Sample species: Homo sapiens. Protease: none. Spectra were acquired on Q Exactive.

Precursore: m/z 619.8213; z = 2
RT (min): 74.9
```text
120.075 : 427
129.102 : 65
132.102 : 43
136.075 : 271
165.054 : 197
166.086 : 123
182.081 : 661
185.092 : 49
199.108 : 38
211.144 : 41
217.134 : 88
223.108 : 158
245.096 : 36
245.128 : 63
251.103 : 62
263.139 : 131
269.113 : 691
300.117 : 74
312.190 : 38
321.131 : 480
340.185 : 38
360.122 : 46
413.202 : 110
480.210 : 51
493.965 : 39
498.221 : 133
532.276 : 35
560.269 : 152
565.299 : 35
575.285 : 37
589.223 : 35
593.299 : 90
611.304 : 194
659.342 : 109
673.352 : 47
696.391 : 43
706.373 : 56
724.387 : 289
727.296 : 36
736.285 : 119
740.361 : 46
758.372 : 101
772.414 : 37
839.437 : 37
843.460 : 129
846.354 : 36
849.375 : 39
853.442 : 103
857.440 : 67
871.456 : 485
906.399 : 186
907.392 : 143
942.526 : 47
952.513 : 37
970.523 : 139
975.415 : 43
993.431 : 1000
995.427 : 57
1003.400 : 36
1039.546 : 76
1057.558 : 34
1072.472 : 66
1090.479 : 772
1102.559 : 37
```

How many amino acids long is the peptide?
Its length is 11 residues.

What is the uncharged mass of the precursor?
Evaluating 2 × (m/z − 1.00728) gives 1237.628 Da.

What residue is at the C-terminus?
The residue is tyrosine (Y).

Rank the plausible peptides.
LPTPSDIFVSY
Match confidence: firm
Lower-ranked matches: none

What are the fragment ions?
{"imm(Y)": 136.075, "y1": 182.081, "b2": 211.144, "y2-18": 251.103, "y2": 269.113, "PSD internal": 300.117, "b3": 312.190, "PSDI internal": 413.202, "PTPSD internal": 498.221, "PSDIF internal": 560.269, "b6-18": 593.299, "b6": 611.304, "PSDIFV internal": 659.342, "a7": 696.391, "b7-18": 706.373, "b7": 724.387, "a8": 843.460, "b8-18": 853.442, "b8": 871.456, "a9": 942.526, "b9-18": 952.513, "b9": 970.523, "b10-18": 1039.546, "b10": 1057.558}

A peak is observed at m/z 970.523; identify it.
m/z: 970.523 | Ion: b9 | Description: the first 9 residues (LPTPSDIFV), charge 1+